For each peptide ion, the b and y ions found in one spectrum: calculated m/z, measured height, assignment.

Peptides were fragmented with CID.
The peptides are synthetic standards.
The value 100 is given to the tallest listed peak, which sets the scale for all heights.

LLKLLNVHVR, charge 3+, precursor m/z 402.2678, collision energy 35
175.119 Th / 3 = y1
206.127 Th / 3 = y3++
227.175 Th / 10 = b2
255.661 Th / 2 = y4++
274.187 Th / 5 = y2
291.223 Th / 1 = b5++
312.682 Th / 2 = y5++
348.244 Th / 1 = b6++
355.270 Th / 2 = b3
369.224 Th / 6 = y6++
397.779 Th / 1 = b7++
411.246 Th / 11 = y3
425.767 Th / 16 = y7++
466.308 Th / 3 = b8++
468.354 Th / 2 = b4
489.814 Th / 100 = y8++
510.315 Th / 4 = y4
546.356 Th / 22 = y9++
581.438 Th / 1 = b5
624.358 Th / 4 = y5
695.481 Th / 3 = b6
737.442 Th / 2 = y6
794.550 Th / 1 = b7
850.526 Th / 2 = y7

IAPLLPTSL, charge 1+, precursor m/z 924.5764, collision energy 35
282.181 Th / 1 = b3
320.182 Th / 1 = y3
395.265 Th / 9 = b4
417.234 Th / 45 = y4
508.349 Th / 41 = b5
530.318 Th / 10 = y5
605.402 Th / 2 = b6
706.450 Th / 6 = b7
740.455 Th / 100 = y7
793.482 Th / 21 = b8
811.492 Th / 5 = y8

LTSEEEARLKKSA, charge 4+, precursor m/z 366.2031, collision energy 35
145.097 Th / 1 = y4+++
153.095 Th / 1 = y3++
177.087 Th / 1 = y2
215.139 Th / 7 = b2
217.142 Th / 2 = y4++
234.826 Th / 1 = y6+++
258.505 Th / 7 = y7+++
301.519 Th / 4 = y8+++
302.171 Th / 1 = b3
305.182 Th / 1 = y3
344.533 Th / 5 = y9+++
351.735 Th / 2 = y6++
387.253 Th / 12 = y7++
387.547 Th / 12 = y10+++
416.558 Th / 100 = y11+++
429.242 Th / 1 = b11+++
431.214 Th / 2 = b4
433.277 Th / 1 = y4
450.240 Th / 97 = y12+++
451.775 Th / 16 = y8++
458.253 Th / 2 = b12+++
458.722 Th / 2 = b8++
515.264 Th / 1 = b9++
516.296 Th / 15 = y9++
546.361 Th / 1 = y5
560.256 Th / 3 = b5
580.817 Th / 8 = y10++
624.333 Th / 3 = y11++
643.359 Th / 1 = b11++
689.299 Th / 1 = b6
702.462 Th / 1 = y6
760.336 Th / 1 = b7
773.499 Th / 1 = y7